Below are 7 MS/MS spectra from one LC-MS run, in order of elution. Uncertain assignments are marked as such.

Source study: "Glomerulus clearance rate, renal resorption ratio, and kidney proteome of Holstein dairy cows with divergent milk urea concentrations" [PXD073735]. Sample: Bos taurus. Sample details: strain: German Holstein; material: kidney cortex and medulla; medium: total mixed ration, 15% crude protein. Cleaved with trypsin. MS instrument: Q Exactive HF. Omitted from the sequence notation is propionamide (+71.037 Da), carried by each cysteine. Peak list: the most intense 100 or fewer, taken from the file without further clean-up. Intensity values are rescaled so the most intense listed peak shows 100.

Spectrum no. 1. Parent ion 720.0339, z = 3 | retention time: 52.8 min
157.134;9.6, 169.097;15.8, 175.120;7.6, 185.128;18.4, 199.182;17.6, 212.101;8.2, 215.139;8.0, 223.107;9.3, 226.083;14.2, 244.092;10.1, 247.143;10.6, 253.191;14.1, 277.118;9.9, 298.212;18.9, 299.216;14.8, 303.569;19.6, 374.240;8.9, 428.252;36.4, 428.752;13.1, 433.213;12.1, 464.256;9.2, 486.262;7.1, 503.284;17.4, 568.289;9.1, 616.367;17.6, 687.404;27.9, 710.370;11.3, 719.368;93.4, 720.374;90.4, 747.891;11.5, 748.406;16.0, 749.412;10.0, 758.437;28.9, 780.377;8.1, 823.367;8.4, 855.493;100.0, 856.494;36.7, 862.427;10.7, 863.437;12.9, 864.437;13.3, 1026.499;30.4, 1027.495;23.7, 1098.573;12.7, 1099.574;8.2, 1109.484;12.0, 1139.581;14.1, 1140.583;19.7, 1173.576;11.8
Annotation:
m/z 374.240: y(3)
m/z 503.284: y(4)
m/z 616.367: y(5)
m/z 687.404: y(6)
m/z 758.437: y(7)
m/z 855.493: y(8)
m/z 428.252: y(8)²⁺
m/z 1098.573: y(10)
m/z 1173.576: b(9)
m/z 486.262: y(4)-NH3
m/z 157.134: internal AI-CO
m/z 169.097: internal PA
m/z 185.128: internal AI
m/z 226.083: internal NE-H2O
m/z 244.092: internal NE
m/z 277.118: internal EF
m/z 428.752: y(8)²⁺ 13C
m/z 856.494: y(8) 13C
m/z 1099.574: y(10) 13C
Candidates:
#1 IKEFYSYQNEPAAIENLK picked at isotope +1 (90%)
Explained intensity: 43%

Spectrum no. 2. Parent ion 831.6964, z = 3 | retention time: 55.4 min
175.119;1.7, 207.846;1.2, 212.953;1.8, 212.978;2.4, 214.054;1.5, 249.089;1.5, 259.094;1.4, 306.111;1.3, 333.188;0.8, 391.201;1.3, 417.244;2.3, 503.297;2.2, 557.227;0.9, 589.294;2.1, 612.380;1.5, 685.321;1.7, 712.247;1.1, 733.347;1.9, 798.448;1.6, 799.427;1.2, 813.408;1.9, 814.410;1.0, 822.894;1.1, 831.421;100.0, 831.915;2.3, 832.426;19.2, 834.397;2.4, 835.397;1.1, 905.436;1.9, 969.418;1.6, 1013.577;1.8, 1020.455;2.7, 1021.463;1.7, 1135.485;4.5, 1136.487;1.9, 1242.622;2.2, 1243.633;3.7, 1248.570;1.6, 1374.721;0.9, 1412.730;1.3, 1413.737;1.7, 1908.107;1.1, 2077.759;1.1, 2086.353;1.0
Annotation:
m/z 503.297: y(4)
m/z 733.347: y(6)
m/z 834.397: y(7)
m/z 905.436: y(8)
m/z 1020.455: y(9)
m/z 1135.485: y(10)
m/z 1248.570: y(11)
m/z 259.094: b(2)
m/z 969.418: b(8)
m/z 835.397: y(7) 13C
m/z 1021.463: y(9) 13C
m/z 1136.487: y(10) 13C
Candidates:
#1 EEIAHNM(+15.99)QCTLDDATDDWGIK picked at isotope +1 (85%)
Explained intensity: 13%; From protein: Stomatin (STOM, A0AAA9RSI1); Species: Bos taurus

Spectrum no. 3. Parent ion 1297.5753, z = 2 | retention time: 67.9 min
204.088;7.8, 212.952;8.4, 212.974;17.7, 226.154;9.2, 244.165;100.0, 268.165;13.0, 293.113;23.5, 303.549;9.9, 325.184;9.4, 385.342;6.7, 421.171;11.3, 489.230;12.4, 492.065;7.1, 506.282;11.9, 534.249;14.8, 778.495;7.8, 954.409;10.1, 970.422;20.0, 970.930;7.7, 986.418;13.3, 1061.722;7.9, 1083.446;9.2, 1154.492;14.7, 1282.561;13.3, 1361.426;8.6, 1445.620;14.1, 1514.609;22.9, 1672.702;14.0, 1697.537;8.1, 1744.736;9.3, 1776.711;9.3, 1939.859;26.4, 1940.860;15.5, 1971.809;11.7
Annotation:
m/z 293.113: b(2)
m/z 421.171: b(3)
m/z 954.409: b(7)
m/z 1282.561: b(10)
Candidates:
#1 EYQTM(+15.99)RESQLQQ(+0.98)EDPMDRYK picked at isotope +2 (15%)
#2 EYQTM(+15.99)RESQLQQEDPMDRYK picked at isotope +3 (10%)
#3 EYQTM(+15.99)RESQLQ(+0.98)QEDPMDRYK picked at isotope +2 (10%)
The extra dalton could be deamidation or an isotope peak.

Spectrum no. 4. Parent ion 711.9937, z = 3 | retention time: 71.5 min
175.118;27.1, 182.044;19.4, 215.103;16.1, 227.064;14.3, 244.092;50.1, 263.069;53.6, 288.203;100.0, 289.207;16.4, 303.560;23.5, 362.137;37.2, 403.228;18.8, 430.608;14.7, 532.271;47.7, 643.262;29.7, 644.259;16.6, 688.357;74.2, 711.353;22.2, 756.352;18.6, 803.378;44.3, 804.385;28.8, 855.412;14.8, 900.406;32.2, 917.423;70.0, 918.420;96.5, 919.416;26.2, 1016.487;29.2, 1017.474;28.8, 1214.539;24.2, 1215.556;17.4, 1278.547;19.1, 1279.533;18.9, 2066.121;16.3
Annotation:
m/z 175.118: y(1)
m/z 288.203: y(2)
m/z 403.228: y(3)
m/z 532.271: y(4)
m/z 688.357: y(6)
m/z 803.378: y(7)
m/z 917.423: y(8)
m/z 1016.487: y(9)
m/z 1278.547: y(11)
m/z 244.092: b(2)
m/z 643.262: b(6)
m/z 756.352: b(7)
m/z 855.412: b(8)
m/z 900.406: y(8)-NH3
m/z 227.064: b(2)-NH3
m/z 215.103: internal VD
m/z 263.069: internal DM(+15.99)
m/z 362.137: internal VDM(+15.99)
m/z 289.207: y(2) 13C
m/z 804.385: y(7) 13C
m/z 918.420: y(8) 13C
m/z 919.416: y(8) 13C2
Candidates:
#1 DQQEAALVDM(+15.99)VNDGVEDLR picked at isotope +1 (50%)
#2 DQQEAALVDM(+15.99)VN(+0.98)DGVEDLR (35%)
The extra dalton could be deamidation or an isotope peak.

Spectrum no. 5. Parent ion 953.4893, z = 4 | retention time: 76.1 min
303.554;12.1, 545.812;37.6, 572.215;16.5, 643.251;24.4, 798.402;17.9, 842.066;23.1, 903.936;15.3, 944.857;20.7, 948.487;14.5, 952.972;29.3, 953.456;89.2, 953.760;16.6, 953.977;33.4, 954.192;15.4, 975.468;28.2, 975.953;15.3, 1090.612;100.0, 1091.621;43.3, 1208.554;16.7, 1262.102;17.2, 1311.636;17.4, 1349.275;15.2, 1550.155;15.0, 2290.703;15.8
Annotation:
m/z 1090.612: y(10)
m/z 545.812: y(10)²⁺
m/z 798.402: b(14)²⁺
m/z 975.468: b(17)²⁺
m/z 1262.102: b(22)²⁺
m/z 1311.636: b(23)²⁺
m/z 1091.621: y(10) 13C
Candidates:
#1 FQHFATQ(+0.98)AIHVGQEPEQWTSQAVVPPISLSTTFK (15%)
#2 FQ(+0.98)HFATQAIHVGQEPEQWTSQAVVPPISLSTTFK (15%)
#3 FQHFATQAIHVGQ(+0.98)EPEQWTSQAVVPPISLSTTFK (15%)
The doubt is over which residue is modified.

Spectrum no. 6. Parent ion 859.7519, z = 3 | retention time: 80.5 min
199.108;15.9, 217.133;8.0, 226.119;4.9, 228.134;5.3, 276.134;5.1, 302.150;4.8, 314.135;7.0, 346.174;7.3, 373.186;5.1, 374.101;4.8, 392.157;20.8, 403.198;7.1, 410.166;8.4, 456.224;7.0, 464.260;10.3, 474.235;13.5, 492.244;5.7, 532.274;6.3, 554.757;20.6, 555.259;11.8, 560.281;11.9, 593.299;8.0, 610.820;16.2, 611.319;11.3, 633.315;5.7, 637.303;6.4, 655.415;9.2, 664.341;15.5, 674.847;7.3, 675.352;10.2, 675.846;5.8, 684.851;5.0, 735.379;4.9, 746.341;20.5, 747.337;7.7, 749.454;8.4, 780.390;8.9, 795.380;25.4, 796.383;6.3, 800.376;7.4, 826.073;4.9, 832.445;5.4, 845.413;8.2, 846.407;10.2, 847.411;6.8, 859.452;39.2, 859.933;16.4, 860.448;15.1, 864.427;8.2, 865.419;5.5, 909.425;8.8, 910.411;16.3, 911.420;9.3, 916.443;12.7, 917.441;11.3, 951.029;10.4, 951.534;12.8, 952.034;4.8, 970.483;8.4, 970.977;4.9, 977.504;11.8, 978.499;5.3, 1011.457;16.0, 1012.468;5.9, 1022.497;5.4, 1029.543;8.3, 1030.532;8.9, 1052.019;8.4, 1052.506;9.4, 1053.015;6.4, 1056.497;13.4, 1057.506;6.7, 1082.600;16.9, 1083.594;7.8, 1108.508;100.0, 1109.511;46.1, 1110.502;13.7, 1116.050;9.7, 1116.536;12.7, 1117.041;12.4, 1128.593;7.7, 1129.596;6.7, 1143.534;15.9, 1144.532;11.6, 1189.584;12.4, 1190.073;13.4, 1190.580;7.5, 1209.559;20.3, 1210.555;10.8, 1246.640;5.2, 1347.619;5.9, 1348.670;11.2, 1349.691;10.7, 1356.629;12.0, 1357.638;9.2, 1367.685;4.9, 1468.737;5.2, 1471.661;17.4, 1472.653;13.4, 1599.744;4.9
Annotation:
m/z 464.260: y(4)
m/z 593.299: y(5)
m/z 664.341: y(6)
m/z 795.380: y(7)
m/z 910.411: y(8)
m/z 1011.457: y(9)
m/z 1108.508: y(10)
m/z 554.757: y(10)²⁺
m/z 1209.559: y(11)
m/z 1356.629: y(12)
m/z 1471.661: y(13)
m/z 1599.744: y(14)
m/z 800.376: y(14)²⁺
m/z 970.483: y(18)²⁺
m/z 1052.019: y(19)²⁺
m/z 1116.050: y(21)²⁺
m/z 1189.584: y(22)²⁺
m/z 199.108: b(2)
m/z 346.174: b(3)
m/z 403.198: b(4)
m/z 474.235: b(5)
m/z 637.303: b(6)
m/z 864.427: b(9)
m/z 977.504: b(10)
m/z 610.820: b(12)²⁺
m/z 1367.685: b(13)
m/z 1468.737: b(14)
m/z 456.224: b(5)-H2O
m/z 846.407: b(9)-H2O
m/z 1349.691: b(13)-H2O
m/z 675.352: b(13)-H2O²⁺
m/z 228.134: internal GGL
m/z 276.134: internal FGA
m/z 302.150: internal PFG
m/z 314.135: internal PTD
m/z 373.186: internal PFGA
m/z 492.244: internal KDFT
m/z 555.259: y(10)²⁺ 13C
m/z 611.319: b(12)²⁺ 13C
m/z 796.383: y(7) 13C
m/z 847.411: b(9)-H2O 13C
m/z 911.420: y(8) 13C
m/z 970.977: y(18)²⁺ 13C
m/z 978.499: b(10) 13C
m/z 1012.468: y(9) 13C
m/z 1109.511: y(10) 13C
m/z 1210.555: y(11) 13C
m/z 1357.638: y(12) 13C
m/z 1472.653: y(13) 13C
Candidates:
#1 TPFGAYGGLLKDFTPTDMAEFAAR picked at isotope +1 (99%)
Explained intensity: 55%; From protein: 3-ketoacyl-CoA thiolase, mitochondrial (ACAA2, Q3T0R7); Species: Bos taurus

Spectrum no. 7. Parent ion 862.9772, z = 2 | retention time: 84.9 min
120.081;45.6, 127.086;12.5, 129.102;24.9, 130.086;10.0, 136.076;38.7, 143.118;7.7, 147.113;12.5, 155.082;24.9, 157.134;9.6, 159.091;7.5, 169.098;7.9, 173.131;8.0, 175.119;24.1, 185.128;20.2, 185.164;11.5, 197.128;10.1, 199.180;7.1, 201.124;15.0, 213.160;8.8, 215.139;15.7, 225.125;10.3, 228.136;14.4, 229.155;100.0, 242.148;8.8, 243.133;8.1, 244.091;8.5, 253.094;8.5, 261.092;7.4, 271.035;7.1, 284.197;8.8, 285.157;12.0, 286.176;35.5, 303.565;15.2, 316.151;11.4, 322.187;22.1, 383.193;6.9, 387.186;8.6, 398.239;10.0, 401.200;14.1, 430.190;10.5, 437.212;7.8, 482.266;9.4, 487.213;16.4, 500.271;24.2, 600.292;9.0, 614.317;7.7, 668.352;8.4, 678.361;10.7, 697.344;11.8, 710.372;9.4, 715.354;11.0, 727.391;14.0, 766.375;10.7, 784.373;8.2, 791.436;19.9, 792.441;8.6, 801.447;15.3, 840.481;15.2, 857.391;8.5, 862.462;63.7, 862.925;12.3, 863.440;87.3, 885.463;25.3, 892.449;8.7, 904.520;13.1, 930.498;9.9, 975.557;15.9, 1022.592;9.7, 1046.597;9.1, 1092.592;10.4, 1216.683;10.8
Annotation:
m/z 229.155: y(2)
m/z 715.354: y(8)
m/z 885.463: y(10)
m/z 185.128: b(2)
m/z 286.176: b(3)
m/z 401.200: b(4)
m/z 500.271: b(5)
m/z 727.391: b(7)
m/z 840.481: b(8)
m/z 697.344: y(8)-H2O
m/z 383.193: b(4)-H2O
m/z 482.266: b(5)-H2O
m/z 710.372: b(7)-NH3
m/z 157.134: a(2)
m/z 228.136: internal GIG
m/z 284.197: internal IGI
m/z 285.157: internal NIG
m/z 316.151: internal TDV
m/z 398.239: internal INIG
Candidates:
#1 AITDVINIGIGGSDLGPL (90%)
Explained intensity: 32%; From protein: Glucose-6-phosphate isomerase (GPI, Q3ZBD7); Species: Bos taurus